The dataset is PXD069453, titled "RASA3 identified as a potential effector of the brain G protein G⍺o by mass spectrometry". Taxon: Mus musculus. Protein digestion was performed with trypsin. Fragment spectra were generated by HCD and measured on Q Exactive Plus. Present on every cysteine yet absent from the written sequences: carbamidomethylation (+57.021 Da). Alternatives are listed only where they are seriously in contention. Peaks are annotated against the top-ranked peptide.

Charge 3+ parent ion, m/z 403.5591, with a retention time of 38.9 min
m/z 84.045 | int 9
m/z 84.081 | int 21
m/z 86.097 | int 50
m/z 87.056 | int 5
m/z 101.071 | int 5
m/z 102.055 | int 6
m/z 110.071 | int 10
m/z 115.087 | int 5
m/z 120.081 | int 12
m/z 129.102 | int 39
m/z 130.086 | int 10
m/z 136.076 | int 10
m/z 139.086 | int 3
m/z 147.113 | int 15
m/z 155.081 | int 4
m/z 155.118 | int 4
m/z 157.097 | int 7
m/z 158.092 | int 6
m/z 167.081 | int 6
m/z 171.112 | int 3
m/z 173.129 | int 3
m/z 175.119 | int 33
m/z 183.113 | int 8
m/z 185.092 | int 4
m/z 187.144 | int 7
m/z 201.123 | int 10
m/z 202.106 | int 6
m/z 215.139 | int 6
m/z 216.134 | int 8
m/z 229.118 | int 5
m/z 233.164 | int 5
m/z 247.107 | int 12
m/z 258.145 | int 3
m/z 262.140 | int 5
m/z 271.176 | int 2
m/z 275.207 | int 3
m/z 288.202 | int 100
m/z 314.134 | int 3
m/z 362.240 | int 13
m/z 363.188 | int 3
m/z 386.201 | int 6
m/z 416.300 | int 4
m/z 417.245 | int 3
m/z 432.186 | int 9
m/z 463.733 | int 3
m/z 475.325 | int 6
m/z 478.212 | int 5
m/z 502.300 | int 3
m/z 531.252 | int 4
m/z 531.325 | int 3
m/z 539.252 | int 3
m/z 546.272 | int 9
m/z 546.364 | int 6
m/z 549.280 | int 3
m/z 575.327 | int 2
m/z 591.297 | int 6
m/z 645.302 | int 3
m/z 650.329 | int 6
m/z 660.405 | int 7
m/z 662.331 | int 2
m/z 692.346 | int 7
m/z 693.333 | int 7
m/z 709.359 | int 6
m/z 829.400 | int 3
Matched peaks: y1 +K (147.113); y2 +K (275.207); y3 +S (362.240); y4 +I (475.325); y5 +A (546.364); y6 +N (660.405); y1-H2O (129.102); y1-NH3 (130.086); b4-H2O (432.186); b5-H2O (531.252); b6-H2O (645.302); a1 (101.071); int(TGV) (258.145); int(NAIS) (386.201); immonium Q-NH3 (84.045); immonium K-NH3 (84.081); immonium L/I (86.097); immonium N (87.056); immonium Y (136.076)
Candidate: QYTGVNAISKK, probability 0.99
Mods: none | Elemental formula: C53H89N15O17 | Calculated monoisotopic mass: 1207.6561 Da | Intensity explained: 38% | Cleavages seen: 6 of 10 | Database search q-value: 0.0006 | Organism: Mus musculus